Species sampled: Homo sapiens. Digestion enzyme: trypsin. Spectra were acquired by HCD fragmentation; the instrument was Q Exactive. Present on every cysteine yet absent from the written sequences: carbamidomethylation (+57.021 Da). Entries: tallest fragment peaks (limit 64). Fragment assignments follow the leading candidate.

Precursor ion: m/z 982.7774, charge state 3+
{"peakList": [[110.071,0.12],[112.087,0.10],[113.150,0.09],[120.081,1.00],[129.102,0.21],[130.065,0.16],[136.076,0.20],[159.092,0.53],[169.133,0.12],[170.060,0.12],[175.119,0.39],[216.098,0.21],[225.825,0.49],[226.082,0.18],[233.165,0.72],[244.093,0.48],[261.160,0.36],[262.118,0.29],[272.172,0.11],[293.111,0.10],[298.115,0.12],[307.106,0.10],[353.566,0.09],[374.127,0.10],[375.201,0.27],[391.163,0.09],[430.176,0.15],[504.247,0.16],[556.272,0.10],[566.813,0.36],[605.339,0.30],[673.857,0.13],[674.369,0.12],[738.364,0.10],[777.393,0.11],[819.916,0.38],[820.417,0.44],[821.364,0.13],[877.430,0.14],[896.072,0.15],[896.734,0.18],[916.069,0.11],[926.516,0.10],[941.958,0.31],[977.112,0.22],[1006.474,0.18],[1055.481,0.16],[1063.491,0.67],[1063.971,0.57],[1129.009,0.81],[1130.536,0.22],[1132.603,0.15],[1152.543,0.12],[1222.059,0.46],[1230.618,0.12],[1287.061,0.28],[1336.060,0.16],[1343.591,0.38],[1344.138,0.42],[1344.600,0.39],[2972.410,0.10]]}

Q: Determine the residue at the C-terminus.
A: The residue is arginine (R).

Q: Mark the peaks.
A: [(112.087, "R-NH3 immonium"), (120.081, "F immonium"), (136.076, "Y immonium"), (159.092, "W immonium"), (175.119, "y1"), (216.098, "NE-CO internal"), (226.082, "NE-H2O internal"), (233.165, "a2"), (244.093, "NE internal"), (261.160, "b2"), (262.118, "FN internal"), (293.111, "YE internal"), (375.201, "b3"), (391.163, "FNE internal"), (504.247, "b4"), (566.813, "y9(2+)"), (605.339, "y5"), (673.857, "y11(2+)"), (819.916, "y13(2+)"), (820.417, "y13(2+) isotope"), (821.364, "b6"), (877.430, "y14(2+)"), (896.072, "y21(3+)"), (941.958, "y15(2+)"), (977.112, "parent-NH3(3+)"), (1006.474, "y16(2+)"), (1063.491, "y17(2+)"), (1129.009, "y18(2+)"), (1132.603, "y9"), (1222.059, "y19(2+)"), (1230.618, "y10-NH3"), (1343.591, "y21(2+)")]

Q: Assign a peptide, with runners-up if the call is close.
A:
- IFNEWMNEEDYEVDENRKPVSFR (almost certain, 99%)